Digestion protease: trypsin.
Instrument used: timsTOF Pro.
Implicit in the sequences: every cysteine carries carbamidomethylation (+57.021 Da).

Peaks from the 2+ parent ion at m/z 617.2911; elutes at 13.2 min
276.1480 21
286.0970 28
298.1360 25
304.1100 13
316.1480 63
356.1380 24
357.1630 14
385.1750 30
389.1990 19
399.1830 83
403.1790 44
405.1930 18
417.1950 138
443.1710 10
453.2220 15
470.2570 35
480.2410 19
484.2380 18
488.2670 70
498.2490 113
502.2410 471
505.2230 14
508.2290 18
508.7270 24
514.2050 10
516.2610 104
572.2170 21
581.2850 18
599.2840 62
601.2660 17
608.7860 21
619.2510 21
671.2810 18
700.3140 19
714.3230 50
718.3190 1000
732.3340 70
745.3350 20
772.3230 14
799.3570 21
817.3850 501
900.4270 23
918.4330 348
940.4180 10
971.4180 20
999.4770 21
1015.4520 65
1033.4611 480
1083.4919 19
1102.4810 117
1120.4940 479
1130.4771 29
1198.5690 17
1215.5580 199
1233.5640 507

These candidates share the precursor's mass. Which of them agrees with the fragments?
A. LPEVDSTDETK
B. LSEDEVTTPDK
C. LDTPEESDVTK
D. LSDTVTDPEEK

Option D: LSDTVTDPEEK.

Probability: 99%
Peak labels:
m/z 298.1360: b3-H2O+
m/z 304.1100: SDT internal
m/z 316.1480: b3+
m/z 389.1990: a4+
m/z 399.1830: b4-H2O+
m/z 403.1790: SDTV internal
m/z 405.1930: y3+
m/z 417.1950: b4+
m/z 443.1710: TDPE internal
m/z 484.2380: y4-H2O+
m/z 488.2670: a5+
m/z 498.2490: b5-H2O+
m/z 502.2410: y4+
m/z 508.2290: y9-H2O++
m/z 508.7270: y9-NH3++
m/z 516.2610: b5+
m/z 700.3140: y6-H2O+
m/z 714.3230: b7-H2O+
m/z 718.3190: y6+
m/z 732.3340: b7+
m/z 817.3850: y7+
m/z 900.4270: y8-H2O+
m/z 918.4330: y8+
m/z 940.4180: b9-H2O+
m/z 1015.4520: y9-H2O+
m/z 1033.4611: y9+
m/z 1102.4810: y10-H2O+
m/z 1120.4940: y10+